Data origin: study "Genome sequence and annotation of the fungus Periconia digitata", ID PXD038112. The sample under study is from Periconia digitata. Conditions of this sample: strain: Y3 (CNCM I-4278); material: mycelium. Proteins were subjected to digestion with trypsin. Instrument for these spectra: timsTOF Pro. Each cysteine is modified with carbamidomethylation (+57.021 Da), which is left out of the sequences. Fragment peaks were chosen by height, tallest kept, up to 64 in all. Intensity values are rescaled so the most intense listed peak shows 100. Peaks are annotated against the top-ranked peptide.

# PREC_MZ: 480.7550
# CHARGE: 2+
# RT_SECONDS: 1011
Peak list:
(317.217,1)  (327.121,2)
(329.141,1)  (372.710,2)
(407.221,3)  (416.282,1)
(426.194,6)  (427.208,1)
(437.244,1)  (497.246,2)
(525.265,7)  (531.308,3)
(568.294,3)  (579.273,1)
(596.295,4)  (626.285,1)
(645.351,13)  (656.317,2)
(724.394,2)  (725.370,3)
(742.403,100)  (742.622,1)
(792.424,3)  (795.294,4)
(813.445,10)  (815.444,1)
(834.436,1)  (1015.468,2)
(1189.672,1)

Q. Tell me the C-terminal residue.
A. Lysine (K).

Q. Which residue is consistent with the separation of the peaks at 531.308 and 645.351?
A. The observed gap, 114.043, agrees with the residue mass of asparagine (N), 114.043.

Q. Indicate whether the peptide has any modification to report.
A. The answer is no.

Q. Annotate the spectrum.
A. 317.22: y3 +VAK | 416.28: y4 +V | 531.31: y5 +D | 645.35: y6 +N | 742.40: y7 +P | 813.45: y8 +A | 407.22: y8^2 | 724.39: y7-H2O | 725.37: y7-NH3 | 626.29: b6-H2O | 329.14: int NDV | 426.19: int PNDV | 525.27: int PNDVV | 596.30: int PNDVVA

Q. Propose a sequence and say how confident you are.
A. FAPNDVVAK (secure)

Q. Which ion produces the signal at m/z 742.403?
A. At m/z 742.403: y7, corresponding to the last 7 residues (PNDVVAK), charge 1+.

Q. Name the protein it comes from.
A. Large ribosomal subunit protein eL20 domain-containing protein (PDIGIT_LOCUS12801, A0A9W4UMW8), residues 98 to 106.

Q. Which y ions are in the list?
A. y3, y4, y5, y6, y7 and y8.